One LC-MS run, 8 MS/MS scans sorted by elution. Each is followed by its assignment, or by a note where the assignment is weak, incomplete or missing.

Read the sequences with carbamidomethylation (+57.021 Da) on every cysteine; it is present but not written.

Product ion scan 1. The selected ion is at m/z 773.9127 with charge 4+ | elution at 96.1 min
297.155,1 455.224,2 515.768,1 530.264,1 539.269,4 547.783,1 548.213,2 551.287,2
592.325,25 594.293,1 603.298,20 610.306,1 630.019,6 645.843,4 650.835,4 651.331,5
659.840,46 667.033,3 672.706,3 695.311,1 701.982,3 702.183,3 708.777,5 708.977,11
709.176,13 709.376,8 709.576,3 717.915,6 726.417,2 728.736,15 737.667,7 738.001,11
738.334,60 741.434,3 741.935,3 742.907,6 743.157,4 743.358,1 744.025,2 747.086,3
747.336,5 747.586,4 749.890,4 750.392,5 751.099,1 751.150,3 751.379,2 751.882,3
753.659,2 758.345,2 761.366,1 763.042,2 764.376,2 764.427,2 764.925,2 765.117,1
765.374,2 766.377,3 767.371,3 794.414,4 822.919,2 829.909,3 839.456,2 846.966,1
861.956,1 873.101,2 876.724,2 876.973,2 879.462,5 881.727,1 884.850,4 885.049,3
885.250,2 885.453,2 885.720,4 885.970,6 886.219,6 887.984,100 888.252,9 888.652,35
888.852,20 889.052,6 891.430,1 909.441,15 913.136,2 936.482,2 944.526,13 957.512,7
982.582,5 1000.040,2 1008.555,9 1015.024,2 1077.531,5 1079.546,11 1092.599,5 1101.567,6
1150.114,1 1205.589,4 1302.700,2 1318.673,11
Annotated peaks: 717.915 [y13 2+] | 839.456 [y15 2+] | 887.984 [y16 2+] | 592.325 [y16 3+] | 944.526 [y17 2+] | 630.019 [y17 3+] | 1008.555 [y18 2+] | 672.706 [y18 3+] | 1092.599 [y20 2+] | 728.736 [y20 3+] | 1150.114 [y21 2+] | 794.414 [b7] | 909.441 [b8] | 455.224 [b8 2+] | 1077.531 [b10] | 539.269 [b10 2+] | 1205.589 [b11] | 603.298 [b11 2+] | 1318.673 [b12] | 659.840 [b12 2+] | 829.909 [b15 2+] | 1000.040 [y18-NH3 2+] | 891.430 [b8-H2O] | 530.264 [b10-H2O 2+] | 594.293 [b11-H2O 2+] | 650.835 [b12-H2O 2+] | 651.331 [b12-NH3 2+] | 297.155 [internal PAQ]
ID: TLTHQNVDPAQLPQDPIGRPIM[Oxidation]HLSGIK - fairly high, 90%
Modifications: oxidation on M22; Protein match: Aldehyde oxidase 1 (Aox1, O54754); Organism: Mus musculus

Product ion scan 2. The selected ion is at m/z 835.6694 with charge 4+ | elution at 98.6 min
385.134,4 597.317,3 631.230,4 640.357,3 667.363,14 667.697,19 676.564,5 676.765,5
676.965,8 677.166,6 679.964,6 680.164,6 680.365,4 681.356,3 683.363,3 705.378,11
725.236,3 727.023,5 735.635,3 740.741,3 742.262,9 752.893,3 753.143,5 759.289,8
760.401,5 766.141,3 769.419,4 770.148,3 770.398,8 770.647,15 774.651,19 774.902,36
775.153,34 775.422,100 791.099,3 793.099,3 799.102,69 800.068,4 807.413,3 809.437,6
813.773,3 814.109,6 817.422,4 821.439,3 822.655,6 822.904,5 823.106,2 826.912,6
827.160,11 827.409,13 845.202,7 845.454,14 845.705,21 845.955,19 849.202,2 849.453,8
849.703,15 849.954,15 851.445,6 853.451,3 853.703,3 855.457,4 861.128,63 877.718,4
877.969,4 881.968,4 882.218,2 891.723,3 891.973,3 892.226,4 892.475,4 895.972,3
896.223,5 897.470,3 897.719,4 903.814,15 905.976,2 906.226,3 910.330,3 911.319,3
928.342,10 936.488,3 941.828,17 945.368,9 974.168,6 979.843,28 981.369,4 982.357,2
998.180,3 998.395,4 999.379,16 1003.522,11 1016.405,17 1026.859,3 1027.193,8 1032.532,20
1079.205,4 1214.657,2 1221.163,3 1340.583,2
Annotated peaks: 760.401 [y16 2+] | 817.422 [y17 2+] | 597.317 [y18 3+] | 667.363 [y20 3+] | 705.378 [y21 3+] | 775.422 [y23 3+] | 799.102 [y24 3+] | 861.128 [y25 3+] | 903.814 [y26 3+] | 941.828 [y27 3+] | 979.843 [y28 3+] | 1003.522 [y29 3+] | 752.893 [y29 4+] | 1032.532 [y30 3+] | 774.651 [y30 4+] | 631.230 [b6] | 759.289 [b7] | 945.368 [b8] | 1016.405 [b9] | 1340.583 [b12] | 385.134 [b4-H2O] | 742.262 [b7-NH3] | 928.342 [b8-NH3] | 998.395 [b9-H2O] | 999.379 [b9-NH3] | 667.697 [y20 3+ isotope] | 753.143 [y29 4+ isotope] | 774.902 [y30 4+ isotope] | 775.153 [y30 4+ 2nd isotope]
ID: DESANNQWAPLNPIRNPIERPGGSGLGTGGHK - fairly high, 90%
Modifications: none; Protein match: Protein jagged-2 (Jag2, Q9QYE5); Organism: Mus musculus

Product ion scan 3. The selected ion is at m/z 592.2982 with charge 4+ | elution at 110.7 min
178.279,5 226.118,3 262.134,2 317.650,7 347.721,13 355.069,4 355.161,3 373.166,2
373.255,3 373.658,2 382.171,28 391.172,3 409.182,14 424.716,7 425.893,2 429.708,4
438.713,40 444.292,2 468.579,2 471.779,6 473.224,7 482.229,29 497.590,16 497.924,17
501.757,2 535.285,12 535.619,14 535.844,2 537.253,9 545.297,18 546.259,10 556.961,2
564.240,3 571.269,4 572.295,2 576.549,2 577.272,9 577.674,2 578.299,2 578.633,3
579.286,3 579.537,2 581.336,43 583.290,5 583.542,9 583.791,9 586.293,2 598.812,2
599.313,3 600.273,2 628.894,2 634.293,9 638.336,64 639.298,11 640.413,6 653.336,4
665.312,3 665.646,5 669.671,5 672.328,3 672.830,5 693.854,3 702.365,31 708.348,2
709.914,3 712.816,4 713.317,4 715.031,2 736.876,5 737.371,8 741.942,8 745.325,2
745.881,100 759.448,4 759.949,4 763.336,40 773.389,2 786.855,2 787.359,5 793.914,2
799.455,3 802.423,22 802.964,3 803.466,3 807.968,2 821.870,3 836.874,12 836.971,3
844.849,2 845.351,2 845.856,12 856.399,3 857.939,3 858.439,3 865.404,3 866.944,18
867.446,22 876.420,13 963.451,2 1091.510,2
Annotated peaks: 373.255 [y3] | 444.292 [y4] | 347.721 [y6 2+] | 471.779 [y8 2+] | 545.297 [y9 2+] | 638.336 [y10 2+] | 425.893 [y10 3+] | 702.365 [y11 2+] | 468.579 [y11 3+] | 745.881 [y12 2+] | 497.590 [y12 3+] | 802.423 [y13 2+] | 535.285 [y13 3+] | 866.944 [y14 2+] | 578.299 [y14 3+] | 653.336 [y16 3+] | 409.182 [b4] | 634.293 [b6] | 317.650 [b6 2+] | 763.336 [b7] | 382.171 [b7 2+] | 876.420 [b8] | 438.713 [b8 2+] | 963.451 [b9] | 482.229 [b9 2+] | 1091.510 [b10] | 546.259 [b10 2+] | 639.298 [b11 2+] | 712.816 [b12 2+] | 836.874 [b14 2+] | 665.312 [b17 3+] | 693.854 [y11-NH3 2+] | 736.876 [y12-H2O 2+] | 737.371 [y12-NH3 2+] | 793.914 [y13-NH3 2+] | 857.939 [y14-H2O 2+] | 858.439 [y14-NH3 2+] | 391.172 [b4-H2O] | 745.325 [b7-H2O] | 373.166 [b7-H2O 2+] | 373.658 [b7-NH3 2+] | 429.708 [b8-H2O 2+] | 473.224 [b9-H2O 2+] | 537.253 [b10-H2O 2+] | 226.118 [internal PQ] | 355.161 [internal PQE] | 497.924 [y12 3+ isotope] | 535.619 [y13 3+ isotope] | 578.633 [y14 3+ isotope] | 665.646 [b17 3+ isotope] | 713.317 [b12 2+ isotope] | 867.446 [y14 2+ isotope]
ID: HSPSPQEISQWM[Oxidation]FTHIAVVR - high, 99%
Modifications: oxidation on M12; Protein match: WD repeat and FYVE domain-containing protein 3 (Wdfy3, Q6VNB8); Organism: Mus musculus

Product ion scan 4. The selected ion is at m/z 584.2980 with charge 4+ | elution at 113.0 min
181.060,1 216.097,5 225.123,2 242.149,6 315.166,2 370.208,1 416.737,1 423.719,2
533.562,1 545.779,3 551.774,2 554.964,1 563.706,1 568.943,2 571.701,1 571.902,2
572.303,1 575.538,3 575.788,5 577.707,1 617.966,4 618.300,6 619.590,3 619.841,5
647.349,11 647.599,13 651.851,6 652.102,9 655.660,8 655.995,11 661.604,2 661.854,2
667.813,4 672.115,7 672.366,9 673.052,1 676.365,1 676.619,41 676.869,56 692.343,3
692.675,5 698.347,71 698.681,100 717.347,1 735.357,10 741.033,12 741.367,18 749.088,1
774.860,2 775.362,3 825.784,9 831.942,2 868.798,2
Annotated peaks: 416.737 [y6 2+] | 545.779 [y8 2+] | 667.813 [y10 2+] | 717.347 [y11 2+] | 774.860 [y12 2+] | 568.943 [y13 3+] | 617.966 [y14 3+] | 655.660 [y15 3+] | 698.347 [y16 3+] | 741.033 [y17 3+] | 242.149 [b2] | 370.208 [b3] | 225.123 [b2-NH3] | 618.300 [y14 3+ isotope] | 655.995 [y15 3+ isotope] | 698.681 [y16 3+ isotope] | 741.367 [y17 3+ isotope] | 775.362 [y12 2+ isotope]
ID: LQQLFRDVEDEETWIREK - high, 99%
Modifications: none; Protein match: Spectrin alpha chain, non-erythrocytic 1 (Sptan1, P16546); Organism: Mus musculus

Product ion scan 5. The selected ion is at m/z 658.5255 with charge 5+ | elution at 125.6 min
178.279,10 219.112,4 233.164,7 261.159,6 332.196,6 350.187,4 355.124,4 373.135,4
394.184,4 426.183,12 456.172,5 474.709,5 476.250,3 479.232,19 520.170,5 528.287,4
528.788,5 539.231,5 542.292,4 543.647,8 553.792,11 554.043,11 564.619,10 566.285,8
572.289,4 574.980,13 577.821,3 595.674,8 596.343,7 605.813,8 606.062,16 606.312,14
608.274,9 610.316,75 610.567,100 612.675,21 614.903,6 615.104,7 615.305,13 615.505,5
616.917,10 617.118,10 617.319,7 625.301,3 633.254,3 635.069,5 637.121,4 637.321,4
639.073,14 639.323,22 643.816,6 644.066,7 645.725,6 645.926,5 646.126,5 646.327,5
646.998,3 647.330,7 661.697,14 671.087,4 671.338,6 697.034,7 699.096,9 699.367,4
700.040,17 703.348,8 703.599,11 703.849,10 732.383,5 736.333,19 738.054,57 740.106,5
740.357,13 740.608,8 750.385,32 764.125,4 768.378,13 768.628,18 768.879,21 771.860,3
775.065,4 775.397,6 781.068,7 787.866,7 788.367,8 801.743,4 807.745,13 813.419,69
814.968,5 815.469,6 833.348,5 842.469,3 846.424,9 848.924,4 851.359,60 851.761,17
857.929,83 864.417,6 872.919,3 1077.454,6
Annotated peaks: 699.367 [y7] | 350.187 [y7 2+] | 574.980 [y16 3+] | 612.675 [y17 3+] | 661.697 [y18 3+] | 700.040 [y19 3+] | 738.054 [y20 3+] | 781.068 [y21 3+] | 813.419 [y22 3+] | 851.761 [y23 3+] | 614.903 [y27 5+] | 219.112 [b2] | 332.196 [b3] | 479.232 [b4] | 608.274 [b5] | 736.333 [b6] | 851.359 [b7] | 1077.454 [b9] | 833.348 [b7-H2O] | 645.725 [precursor-CH4SO 5+] | 355.124 [internal EQD-H2O] | 373.135 [internal EQD] | 456.172 [internal DPEN] | 520.170 [internal M[Oxidation]EQD] | 615.104 [y27 5+ isotope] | 615.305 [y27 5+ 2nd isotope] | 615.505 [y27 5+ 3rd isotope] | 645.926 [precursor-CH4SO 5+ isotope] | 646.126 [precursor-CH4SO 5+ 2nd isotope] | 646.327 [precursor-CH4SO 5+ 3rd isotope]
ID: AFLM[Oxidation]EQDPENDFLVTSHIHLHVPEGATPK - fairly high, 90%
Modifications: oxidation on M4; Protein match: Lon protease homolog, mitochondrial (Lonp1, Q8CGK3); Organism: Mus musculus

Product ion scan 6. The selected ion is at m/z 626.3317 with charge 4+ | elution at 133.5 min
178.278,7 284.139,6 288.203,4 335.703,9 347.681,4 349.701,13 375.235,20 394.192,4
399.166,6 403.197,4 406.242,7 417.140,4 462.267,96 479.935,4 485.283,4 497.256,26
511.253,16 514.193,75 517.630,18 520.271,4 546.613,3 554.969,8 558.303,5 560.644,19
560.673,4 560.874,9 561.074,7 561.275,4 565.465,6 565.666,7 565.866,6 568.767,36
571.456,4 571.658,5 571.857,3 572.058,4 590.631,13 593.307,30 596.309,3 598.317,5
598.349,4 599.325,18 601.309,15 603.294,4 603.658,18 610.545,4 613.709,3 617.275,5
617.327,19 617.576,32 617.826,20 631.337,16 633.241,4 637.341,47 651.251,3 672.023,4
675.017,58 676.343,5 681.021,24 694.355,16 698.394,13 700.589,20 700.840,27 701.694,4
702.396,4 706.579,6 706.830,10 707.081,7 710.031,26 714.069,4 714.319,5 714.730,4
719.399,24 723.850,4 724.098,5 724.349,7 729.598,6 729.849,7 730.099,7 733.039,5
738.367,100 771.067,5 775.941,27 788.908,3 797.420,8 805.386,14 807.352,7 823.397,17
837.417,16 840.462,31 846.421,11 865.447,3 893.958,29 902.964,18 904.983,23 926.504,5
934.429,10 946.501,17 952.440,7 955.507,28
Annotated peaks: 288.203 [y2] | 375.235 [y3] | 462.267 [y4] | 593.307 [y5] | 694.355 [y6] | 347.681 [y6 2+] | 823.397 [y7] | 952.440 [y8] | 788.908 [y13 2+] | 846.421 [y14 2+] | 902.964 [y15 2+] | 485.283 [b4] | 599.325 [b5] | 698.394 [b6] | 349.701 [b6 2+] | 406.242 [b7 2+] | 926.504 [b8] | 598.349 [b10 2+] | 719.399 [b12 2+] | 479.935 [b12 3+] | 775.941 [b13 2+] | 517.630 [b13 3+] | 840.462 [b14 2+] | 560.644 [b14 3+] | 904.983 [b15 2+] | 603.658 [b15 3+] | 955.507 [b16 2+] | 637.341 [b16 3+] | 681.021 [b17 3+] | 710.031 [b18 3+] | 676.343 [y6-H2O] | 805.386 [y7-H2O] | 403.197 [y7-H2O 2+] | 934.429 [y8-H2O] | 723.850 [y12-NH3 2+] | 837.417 [y14-H2O 2+] | 893.958 [y15-H2O 2+] | 946.501 [b16-H2O 2+]
ID: RTVQNVLDLRQNLEETMSSLR - high, 99%
Modifications: none; Protein match: Neuron navigator 1 (Nav1, Q8CH77); Organism: Mus musculus

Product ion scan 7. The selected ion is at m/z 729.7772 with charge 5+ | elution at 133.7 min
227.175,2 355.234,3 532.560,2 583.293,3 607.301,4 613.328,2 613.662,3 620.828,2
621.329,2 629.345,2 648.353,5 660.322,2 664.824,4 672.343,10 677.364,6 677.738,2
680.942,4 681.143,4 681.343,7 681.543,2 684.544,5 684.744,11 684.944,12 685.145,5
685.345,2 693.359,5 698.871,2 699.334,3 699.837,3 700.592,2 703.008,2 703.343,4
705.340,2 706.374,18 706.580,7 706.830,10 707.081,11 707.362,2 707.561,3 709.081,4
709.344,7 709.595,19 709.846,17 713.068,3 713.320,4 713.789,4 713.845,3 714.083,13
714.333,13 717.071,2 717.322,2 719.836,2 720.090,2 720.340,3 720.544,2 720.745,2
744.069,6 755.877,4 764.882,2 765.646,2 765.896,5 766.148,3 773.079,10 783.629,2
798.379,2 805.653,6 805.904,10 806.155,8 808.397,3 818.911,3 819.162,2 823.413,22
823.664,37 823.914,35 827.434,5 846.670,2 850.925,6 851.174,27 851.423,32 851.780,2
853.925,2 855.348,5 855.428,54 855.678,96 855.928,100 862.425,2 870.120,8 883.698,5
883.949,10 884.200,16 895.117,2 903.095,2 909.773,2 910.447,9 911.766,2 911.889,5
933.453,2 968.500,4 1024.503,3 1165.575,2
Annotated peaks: 629.345 [y15 3+] | 648.353 [y16 3+] | 677.364 [y17 3+] | 706.374 [y18 3+] | 744.069 [y19 3+] | 773.079 [y20 3+] | 827.434 [y21 3+] | 870.120 [y23 3+] | 684.544 [y31 5+] | 227.175 [b2] | 355.234 [b3] | 1165.575 [b12] | 583.293 [b12 2+] | 664.824 [b13 2+] | 764.882 [b15 2+] | 808.397 [b16 2+] | 765.896 [y12-NH3 2+] | 699.334 [b14-H2O 2+] | 755.877 [b15-H2O 2+] | 684.744 [y31 5+ isotope] | 684.944 [y31 5+ 2nd isotope] | 685.145 [y31 5+ 3rd isotope] | 699.837 [b14-H2O 2+ isotope]
ID: ILQACGGHSLGAYSISSGIQPIREDVAQYIERR - fairly high, 90%
Modifications: only the fixed ones; Protein match: Alanine aminotransferase 1 (Gpt, Q8QZR5); Organism: Mus musculus

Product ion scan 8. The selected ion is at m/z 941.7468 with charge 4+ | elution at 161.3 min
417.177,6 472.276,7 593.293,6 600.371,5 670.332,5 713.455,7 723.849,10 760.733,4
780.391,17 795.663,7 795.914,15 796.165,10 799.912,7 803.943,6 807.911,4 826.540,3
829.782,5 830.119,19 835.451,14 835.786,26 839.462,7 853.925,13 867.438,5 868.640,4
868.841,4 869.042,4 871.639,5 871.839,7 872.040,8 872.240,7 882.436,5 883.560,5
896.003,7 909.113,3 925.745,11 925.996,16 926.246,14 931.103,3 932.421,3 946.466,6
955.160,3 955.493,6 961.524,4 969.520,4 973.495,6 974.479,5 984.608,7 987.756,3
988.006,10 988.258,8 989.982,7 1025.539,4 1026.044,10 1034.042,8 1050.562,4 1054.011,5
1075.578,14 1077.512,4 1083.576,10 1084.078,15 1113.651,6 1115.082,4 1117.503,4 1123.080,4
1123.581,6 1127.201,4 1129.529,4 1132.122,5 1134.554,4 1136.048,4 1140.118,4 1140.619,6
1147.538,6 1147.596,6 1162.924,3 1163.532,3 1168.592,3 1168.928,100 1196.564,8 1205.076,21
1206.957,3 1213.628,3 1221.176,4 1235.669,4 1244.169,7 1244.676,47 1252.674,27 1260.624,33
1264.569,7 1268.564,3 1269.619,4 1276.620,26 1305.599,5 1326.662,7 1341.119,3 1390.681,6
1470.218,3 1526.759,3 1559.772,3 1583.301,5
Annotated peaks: 472.276 [y4] | 600.371 [y5] | 713.455 [y6] | 826.540 [y7] | 883.560 [y8] | 984.608 [y9] | 1113.651 [y10] | 803.943 [y14 2+] | 839.462 [y15 2+] | 896.003 [y16 2+] | 969.520 [y17 2+] | 1034.042 [y18 2+] | 1083.576 [y19 2+] | 1140.118 [y20 2+] | 1252.674 [y22 2+] | 835.451 [y22 3+] | 1147.538 [b11] | 1260.624 [b12] | 799.912 [b15 2+] | 1269.619 [b23 2+] | 1390.681 [b25 2+] | 1168.928 [b32 3+] | 1244.169 [y22-NH3 2+] | 1129.529 [b11-H2O] | 670.332 [b13-H2O 2+] | 925.745 [precursor-CH4SO 4+] | 835.786 [y22 3+ isotope] | 925.996 [precursor-CH4SO 4+ isotope] | 926.246 [precursor-CH4SO 4+ 2nd isotope] | 1084.078 [y19 2+ isotope] | 1140.619 [y20 2+ isotope]
ID: GSIMLDREASSLPQLVEM[Oxidation]IADHQIETGLLKPDLK - medium, 80%; GSIM[Oxidation]LDREASSLPQLVEMIADHQIETGLLKPDLK - very low, 15%
Same sequence; the site is what is uncertain.
Protein match: Electrogenic sodium bicarbonate cotransporter 1 (Slc4a4, O88343); Organism: Mus musculus

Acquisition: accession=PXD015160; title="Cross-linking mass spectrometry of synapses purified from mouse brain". The sample was prepared from Mus musculus. Recorded for this sample: material: hippocampal synaptosomes; treatment: DSSO cross-linking. Proteins were subjected to digestion with trypsin. Fragmentation: CID; instrument: LTQ Orbitrap.